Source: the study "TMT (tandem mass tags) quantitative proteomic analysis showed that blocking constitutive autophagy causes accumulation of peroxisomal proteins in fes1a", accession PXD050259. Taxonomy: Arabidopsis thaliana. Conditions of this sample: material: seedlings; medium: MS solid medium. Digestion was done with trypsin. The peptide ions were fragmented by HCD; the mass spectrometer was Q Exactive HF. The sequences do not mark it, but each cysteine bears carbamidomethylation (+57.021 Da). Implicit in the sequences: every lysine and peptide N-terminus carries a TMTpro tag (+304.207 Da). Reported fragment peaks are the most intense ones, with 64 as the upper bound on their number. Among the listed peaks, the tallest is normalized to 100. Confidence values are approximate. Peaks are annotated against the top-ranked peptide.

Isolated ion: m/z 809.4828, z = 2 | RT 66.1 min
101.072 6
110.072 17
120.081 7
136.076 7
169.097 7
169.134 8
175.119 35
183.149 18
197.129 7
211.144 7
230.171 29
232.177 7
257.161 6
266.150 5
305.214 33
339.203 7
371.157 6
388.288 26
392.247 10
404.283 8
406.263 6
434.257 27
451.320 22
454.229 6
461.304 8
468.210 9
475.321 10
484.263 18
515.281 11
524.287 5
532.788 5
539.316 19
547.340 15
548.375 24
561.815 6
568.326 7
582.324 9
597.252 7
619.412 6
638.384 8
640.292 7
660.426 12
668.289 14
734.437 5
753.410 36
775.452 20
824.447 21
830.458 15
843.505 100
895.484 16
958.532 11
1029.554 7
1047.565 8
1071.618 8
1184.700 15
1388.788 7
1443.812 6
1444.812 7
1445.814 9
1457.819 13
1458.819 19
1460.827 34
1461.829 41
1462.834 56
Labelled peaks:
101.072,imm(Q)
175.119,y1
257.161,y2-17
305.214,tag ion
406.263,a1
434.257,b1
547.340,b2
660.426,b3
775.452,b4
843.505,y8
958.532,y9
1029.554,b7-18
1047.565,b7
1071.618,y10
1184.700,y11
Leading candidate: ELLN(+0.98)GQSVVVVR (99%)
Mods: deamidation on N4
Formula: C65[13C]7H125N17[15N]2O22
Monoisotopic mass: 1616.9422 Da
From protein: Large ribosomal subunit protein uL13y (RPL13AB, Q9LRX8)
Stretches of unproven order: G5-S7